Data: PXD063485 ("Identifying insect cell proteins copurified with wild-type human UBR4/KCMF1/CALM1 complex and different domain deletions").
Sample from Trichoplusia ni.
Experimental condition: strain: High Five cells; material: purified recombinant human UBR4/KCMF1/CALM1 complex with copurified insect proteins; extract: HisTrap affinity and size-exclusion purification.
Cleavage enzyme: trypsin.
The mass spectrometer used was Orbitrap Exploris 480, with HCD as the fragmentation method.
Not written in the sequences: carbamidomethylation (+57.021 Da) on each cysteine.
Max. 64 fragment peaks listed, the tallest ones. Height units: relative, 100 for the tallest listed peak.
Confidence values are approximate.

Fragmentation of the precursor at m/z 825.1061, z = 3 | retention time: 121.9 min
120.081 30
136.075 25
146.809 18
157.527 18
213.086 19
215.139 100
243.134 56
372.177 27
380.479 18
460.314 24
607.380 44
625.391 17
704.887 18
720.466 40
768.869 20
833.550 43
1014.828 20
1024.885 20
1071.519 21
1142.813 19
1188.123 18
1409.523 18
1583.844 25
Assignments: 215.14: a2; 243.13: b2; 607.38: y5; 833.55: y7; 720.47: y6; 120.08: immonium F; 372.18: b3; 1583.84: y13; 136.08: immonium Y; 460.31: y4; 213.09: PD internal
Sequence: LEELNKYPDFNNYLIFVLTK [strong, 90%]
Modified residues: none
Chemical formula: C118H177N25O33
Theoretical neutral mass: 2472.2941 Da
Precursor error: +1.0 ppm
Matched intensity: 66%
Bonds covered: 7 of 19
Order not shown by the fragments: L1-E2, L4-Y7, P8-Y13, V17-K20